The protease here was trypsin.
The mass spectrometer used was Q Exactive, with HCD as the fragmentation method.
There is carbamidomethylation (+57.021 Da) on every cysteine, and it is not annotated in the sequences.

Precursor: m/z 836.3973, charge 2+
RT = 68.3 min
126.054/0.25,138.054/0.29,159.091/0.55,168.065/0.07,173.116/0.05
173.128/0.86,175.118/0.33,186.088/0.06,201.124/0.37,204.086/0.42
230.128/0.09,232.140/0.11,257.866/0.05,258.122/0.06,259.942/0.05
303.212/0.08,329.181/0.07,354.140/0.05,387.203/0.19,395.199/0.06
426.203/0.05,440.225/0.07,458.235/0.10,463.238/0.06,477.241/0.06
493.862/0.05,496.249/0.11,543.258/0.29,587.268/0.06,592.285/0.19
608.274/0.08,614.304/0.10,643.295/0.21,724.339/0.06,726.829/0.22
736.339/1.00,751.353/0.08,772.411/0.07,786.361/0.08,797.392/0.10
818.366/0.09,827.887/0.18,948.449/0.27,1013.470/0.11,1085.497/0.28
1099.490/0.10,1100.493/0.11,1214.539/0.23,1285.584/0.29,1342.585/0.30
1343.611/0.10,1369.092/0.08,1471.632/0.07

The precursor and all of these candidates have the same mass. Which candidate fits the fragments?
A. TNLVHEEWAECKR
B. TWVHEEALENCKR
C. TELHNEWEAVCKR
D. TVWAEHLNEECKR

D fits best.

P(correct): 0.99
Fragment matches: 175.118 y1, 303.212 y2, 463.238 y3, 592.285 y4, 948.449 y7, 1085.497 y8, 543.258 y8 2+, 1214.539 y9, 1285.584 y10, 643.295 y10 2+, 736.339 y11 2+, 201.124 b2, 387.203 b3, 458.235 b4, 587.268 b5, 724.339 b6, 440.225 b4-H2O, 173.128 a2, 827.887 precursor-NH3 2+, 230.128 int. WA-CO, 258.122 int. WA, 159.091 imm(W)